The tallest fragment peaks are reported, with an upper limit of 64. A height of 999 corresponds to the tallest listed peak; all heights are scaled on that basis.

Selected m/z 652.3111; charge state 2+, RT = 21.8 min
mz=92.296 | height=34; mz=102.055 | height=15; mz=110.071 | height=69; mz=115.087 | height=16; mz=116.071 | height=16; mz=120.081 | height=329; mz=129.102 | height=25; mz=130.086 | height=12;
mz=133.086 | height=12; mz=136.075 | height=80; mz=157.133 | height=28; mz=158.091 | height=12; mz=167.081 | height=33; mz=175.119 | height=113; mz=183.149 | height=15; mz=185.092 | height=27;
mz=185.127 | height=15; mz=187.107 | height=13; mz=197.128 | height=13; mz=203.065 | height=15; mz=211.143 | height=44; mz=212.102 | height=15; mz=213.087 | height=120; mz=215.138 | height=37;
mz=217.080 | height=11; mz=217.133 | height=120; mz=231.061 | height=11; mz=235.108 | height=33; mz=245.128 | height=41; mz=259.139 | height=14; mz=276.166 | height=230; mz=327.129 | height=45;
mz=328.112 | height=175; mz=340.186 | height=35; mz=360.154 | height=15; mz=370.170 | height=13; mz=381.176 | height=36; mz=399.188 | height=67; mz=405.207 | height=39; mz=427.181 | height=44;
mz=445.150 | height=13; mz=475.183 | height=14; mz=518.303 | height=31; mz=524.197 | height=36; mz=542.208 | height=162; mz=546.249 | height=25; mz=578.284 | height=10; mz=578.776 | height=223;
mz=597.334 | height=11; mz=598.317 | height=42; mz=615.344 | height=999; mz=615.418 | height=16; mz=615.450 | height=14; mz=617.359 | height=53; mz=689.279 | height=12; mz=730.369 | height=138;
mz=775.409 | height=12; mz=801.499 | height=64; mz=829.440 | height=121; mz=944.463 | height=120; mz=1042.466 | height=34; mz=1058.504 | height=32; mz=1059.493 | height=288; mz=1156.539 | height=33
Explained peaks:
mz,ion
175.119,y1 +R
276.166,y2 +T
405.207,y3 +E
615.344,y5 +PI
730.369,y6 +D
829.440,y7 +V
944.463,y8 +D
1059.493,y9 +N(deam)
1156.539,y10 +P
578.776,y10 2+
245.128,b2 +FP
360.154,b3 +N(deam)
475.183,b4 +D
689.279,b6 +VD
158.091,y1-NH3
259.139,y2-NH3
597.334,y5-H2O
598.317,y5-NH3
1042.466,y9-NH3
217.133,a2
183.149,PI-CO internal
185.092,PN(deam)-CO internal
203.065,N(deam)D-CO internal
211.143,PI internal
213.087,PN(deam) internal
231.061,N(deam)D internal
328.112,PN(deam)D internal
340.186,PIE internal
427.181,PN(deam)DV internal
542.208,PN(deam)DVD internal
102.055,immonium E
120.081,immonium F
Putative peptide: FPN(deam)DVDPIETR
Est. probability: 99%
PTMs: deamidation on N3 | Calculated monoisotopic mass: 1302.6092 Da | Matched intensity: 80% | Backbone bonds with an ion: 9 of 10 | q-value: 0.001 | Residues the ladder does not order: P7-I8

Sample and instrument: The digestion used trypsin. Fragmentation = HCD.